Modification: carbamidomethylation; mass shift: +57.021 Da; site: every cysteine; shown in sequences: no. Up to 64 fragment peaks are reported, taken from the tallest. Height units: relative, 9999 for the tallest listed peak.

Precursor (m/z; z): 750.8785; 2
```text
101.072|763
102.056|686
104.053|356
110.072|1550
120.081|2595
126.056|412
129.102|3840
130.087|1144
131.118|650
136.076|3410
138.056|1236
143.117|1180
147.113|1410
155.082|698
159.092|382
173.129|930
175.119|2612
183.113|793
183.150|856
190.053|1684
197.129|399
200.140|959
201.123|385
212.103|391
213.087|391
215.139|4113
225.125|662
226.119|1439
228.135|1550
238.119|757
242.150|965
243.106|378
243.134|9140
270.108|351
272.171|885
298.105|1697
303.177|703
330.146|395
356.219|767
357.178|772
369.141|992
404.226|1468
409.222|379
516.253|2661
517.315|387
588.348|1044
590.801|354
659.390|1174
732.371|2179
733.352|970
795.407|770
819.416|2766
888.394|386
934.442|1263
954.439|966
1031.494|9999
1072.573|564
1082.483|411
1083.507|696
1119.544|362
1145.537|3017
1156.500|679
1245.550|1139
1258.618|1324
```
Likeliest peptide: IEINPDCAAITQR 0.99
Mods: only the fixed ones
Monoisotopic mass: 1499.7402 Da
Protein: Catechol O-methyltransferase (COMT, P21964)
Location: 139-151
Order not fixed by the main ion series: I1-E2
Annotation:
101.072,immonium Q
102.056,immonium E
175.119,y1
200.140,int. IN-CO
212.103,int. NP
213.087,int. PD
215.139,a2
225.125,b2-H2O
228.135,int. IN
243.134,b2
303.177,y2
356.219,b3
357.178,int. EIN
404.226,y3
516.253,y9++
517.315,y4
588.348,y5
659.390,y6
819.416,y7
934.442,y8
1031.494,y9
1145.537,y10
1258.618,y11

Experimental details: Taxonomy: Homo sapiens. Recorded for this sample: material: liver tissue; method: LC-MS/MS, Q Exactive HF. The method of fragmentation was HCD.